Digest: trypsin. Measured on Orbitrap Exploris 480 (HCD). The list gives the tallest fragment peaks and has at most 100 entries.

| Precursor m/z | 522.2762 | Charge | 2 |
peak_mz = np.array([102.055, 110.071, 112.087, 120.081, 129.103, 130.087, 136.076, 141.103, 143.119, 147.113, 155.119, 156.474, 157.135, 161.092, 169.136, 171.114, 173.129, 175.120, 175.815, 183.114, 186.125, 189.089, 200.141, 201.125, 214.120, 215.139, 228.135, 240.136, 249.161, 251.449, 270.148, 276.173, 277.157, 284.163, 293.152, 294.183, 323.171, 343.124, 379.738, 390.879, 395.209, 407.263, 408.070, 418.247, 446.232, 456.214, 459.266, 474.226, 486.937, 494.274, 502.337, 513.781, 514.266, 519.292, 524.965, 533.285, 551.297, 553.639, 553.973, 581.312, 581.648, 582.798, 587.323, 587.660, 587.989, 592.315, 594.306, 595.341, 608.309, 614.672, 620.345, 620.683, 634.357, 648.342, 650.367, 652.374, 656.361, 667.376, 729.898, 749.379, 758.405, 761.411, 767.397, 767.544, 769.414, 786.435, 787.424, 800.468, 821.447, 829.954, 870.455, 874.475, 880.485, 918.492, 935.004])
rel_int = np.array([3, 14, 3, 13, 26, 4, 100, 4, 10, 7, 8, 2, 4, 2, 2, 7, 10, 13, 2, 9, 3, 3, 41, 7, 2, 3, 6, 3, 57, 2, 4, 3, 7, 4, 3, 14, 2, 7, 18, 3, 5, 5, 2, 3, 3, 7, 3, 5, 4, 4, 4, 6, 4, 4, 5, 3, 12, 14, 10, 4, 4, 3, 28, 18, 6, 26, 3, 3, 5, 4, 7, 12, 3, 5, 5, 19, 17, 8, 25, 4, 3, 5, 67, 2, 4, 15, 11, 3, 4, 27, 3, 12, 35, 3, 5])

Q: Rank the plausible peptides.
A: YLDGSTLFK (near certain, 99%)

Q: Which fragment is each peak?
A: 147.11 [y1]; 294.18 [y2]; 407.26 [y3]; 595.34 [y5]; 652.37 [y6]; 767.40 [y7]; 880.49 [y8]; 277.16 [b2]; 129.10 [y1-H2O]; 130.09 [y1-NH3]; 276.17 [y2-H2O]; 634.36 [y6-H2O]; 749.38 [y7-H2O]; 249.16 [a2]; 120.08 [immonium F]; 136.08 [immonium Y]

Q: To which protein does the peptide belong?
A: Phosphoserine aminotransferase (serC, A0A8S0XUR1), residues 274 to 282.